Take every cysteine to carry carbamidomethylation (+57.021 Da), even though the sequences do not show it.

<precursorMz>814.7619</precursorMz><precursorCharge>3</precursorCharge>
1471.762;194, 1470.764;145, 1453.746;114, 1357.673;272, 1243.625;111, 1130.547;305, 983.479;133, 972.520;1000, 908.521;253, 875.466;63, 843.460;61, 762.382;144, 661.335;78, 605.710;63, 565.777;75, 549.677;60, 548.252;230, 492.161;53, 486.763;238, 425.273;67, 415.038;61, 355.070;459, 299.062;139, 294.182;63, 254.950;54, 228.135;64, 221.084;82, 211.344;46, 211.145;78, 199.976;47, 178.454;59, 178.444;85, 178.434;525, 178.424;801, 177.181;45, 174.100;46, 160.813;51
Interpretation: VGINGEANLDFLNIPLTIPEM[Oxidation]R, probability 0.90
Modifications: oxidation on M21; Chemical formula: C108H176N28O34S; Precursor error: +0.6 ppm; Matched intensity: 55%; Species: Homo sapiens; Measured neutral mass: 2441.264 Da; Order not shown by the fragments: V1-D10, P19-R22
Interpreted peaks:
int. IP	211.145
int. IN	228.135
int. IPLT	425.273
y8^2+	486.763
y4	548.252
y5	661.335
y6	762.382
y7	875.466
y8-64	908.521
y8	972.520
b10	983.479
b11	1130.547
b12	1243.625
b13	1357.673
b14-17	1453.746
b14	1470.764
b14 13C	1471.762

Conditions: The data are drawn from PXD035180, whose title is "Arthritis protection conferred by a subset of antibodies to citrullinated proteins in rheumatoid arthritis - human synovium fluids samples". Taxonomy: Homo sapiens. Experimental condition: material: synovial fluid, immunoprecipitated; clinical group: rheumatoid arthritis. The proteins underwent trypsin digestion. Mass spectrometer: Orbitrap Fusion Lumos. Fragmentation method: HCD.